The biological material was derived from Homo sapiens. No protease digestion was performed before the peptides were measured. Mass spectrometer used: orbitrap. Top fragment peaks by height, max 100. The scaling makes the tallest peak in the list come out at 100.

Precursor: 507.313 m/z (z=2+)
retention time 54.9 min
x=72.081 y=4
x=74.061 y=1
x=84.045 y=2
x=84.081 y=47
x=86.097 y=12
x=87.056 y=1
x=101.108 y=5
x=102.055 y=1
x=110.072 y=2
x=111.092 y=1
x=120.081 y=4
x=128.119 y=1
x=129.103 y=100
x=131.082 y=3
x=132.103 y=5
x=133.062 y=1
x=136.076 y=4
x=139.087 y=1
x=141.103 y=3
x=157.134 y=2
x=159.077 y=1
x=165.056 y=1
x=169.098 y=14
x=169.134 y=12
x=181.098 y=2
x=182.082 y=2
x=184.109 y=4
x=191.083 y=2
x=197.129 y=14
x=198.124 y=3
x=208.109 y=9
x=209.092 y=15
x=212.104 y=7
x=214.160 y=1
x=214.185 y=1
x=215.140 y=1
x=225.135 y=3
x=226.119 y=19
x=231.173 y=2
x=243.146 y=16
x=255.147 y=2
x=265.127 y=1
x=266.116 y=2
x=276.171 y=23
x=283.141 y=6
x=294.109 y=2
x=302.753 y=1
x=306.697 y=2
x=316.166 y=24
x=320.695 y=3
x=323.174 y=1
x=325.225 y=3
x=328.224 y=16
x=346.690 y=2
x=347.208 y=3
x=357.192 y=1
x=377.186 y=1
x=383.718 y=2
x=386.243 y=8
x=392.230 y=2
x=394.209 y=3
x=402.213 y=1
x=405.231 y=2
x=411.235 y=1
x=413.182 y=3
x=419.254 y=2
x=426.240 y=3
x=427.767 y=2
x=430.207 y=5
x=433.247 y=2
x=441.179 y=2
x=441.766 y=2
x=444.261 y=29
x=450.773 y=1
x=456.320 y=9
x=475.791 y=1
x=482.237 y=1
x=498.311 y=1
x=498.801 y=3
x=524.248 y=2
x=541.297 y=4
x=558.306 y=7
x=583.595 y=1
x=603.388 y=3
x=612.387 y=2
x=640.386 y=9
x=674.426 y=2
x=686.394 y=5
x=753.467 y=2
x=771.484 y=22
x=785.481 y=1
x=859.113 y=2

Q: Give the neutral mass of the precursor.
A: Neutral mass: 1012.611 Da; formula: (m/z − 1.00728) × 2.

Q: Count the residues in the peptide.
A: Peptide length = 9 residues.

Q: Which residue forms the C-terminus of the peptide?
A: Leucine or isoleucine (L/I).

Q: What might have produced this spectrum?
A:
1. KNPAFKPVL, 99%

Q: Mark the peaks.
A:
mz,ion
72.081,imm V
84.081,imm K-NH3
86.097,imm L/I
87.056,imm N
101.108,a1
120.081,imm F
132.103,y1
225.135,b2-H2O
226.119,b2-NH3
231.173,y2
243.146,b2
283.141,int NPA
316.166,int PAF
323.174,b3-NH3
325.225,int KPV
328.224,y3
347.208,int AFK
383.718,b7-NH3^2
386.243,y7^2
392.230,b7^2
394.209,b4-NH3
411.235,b4
430.207,int NPAF
433.247,b8-NH3^2
441.766,b8^2
444.261,int PAFK
456.320,y4
498.311,p-H2O^2
498.801,p-NH3^2
558.306,b5
603.388,y5
640.386,int PAFKPV
674.426,y6
686.394,b6
771.484,y7